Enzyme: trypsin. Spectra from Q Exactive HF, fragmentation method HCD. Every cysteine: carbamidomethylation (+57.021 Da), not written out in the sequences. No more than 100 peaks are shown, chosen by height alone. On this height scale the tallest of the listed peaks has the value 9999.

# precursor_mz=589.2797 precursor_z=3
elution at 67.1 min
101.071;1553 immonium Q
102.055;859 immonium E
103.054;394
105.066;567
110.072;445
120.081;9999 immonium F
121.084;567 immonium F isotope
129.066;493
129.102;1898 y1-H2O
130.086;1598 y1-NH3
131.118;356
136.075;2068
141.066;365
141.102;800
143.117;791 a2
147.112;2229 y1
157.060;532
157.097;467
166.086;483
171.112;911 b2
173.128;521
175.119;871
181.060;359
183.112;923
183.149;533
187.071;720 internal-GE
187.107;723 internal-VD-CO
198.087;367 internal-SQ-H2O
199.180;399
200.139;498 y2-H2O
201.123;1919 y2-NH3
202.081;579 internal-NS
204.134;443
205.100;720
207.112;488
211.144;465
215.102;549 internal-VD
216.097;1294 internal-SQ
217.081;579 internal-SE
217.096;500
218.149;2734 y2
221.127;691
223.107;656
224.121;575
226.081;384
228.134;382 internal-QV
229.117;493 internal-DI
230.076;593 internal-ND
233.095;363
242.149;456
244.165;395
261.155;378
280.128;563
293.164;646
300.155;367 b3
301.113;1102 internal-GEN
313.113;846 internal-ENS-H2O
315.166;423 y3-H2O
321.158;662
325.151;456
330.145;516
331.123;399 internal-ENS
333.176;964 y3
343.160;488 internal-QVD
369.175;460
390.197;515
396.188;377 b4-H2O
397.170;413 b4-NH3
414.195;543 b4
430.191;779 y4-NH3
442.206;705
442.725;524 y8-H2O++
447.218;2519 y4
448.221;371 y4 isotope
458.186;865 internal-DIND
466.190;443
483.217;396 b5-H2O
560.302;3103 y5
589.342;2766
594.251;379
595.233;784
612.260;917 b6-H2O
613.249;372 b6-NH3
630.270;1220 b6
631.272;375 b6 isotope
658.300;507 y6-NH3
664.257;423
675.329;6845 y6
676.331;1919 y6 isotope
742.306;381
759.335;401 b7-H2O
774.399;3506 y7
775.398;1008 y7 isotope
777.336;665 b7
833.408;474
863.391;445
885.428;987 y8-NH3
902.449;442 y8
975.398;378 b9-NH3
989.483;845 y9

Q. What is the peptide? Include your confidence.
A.
  LGENSEFSQVDINDAK 0.99

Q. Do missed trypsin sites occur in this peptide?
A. None present.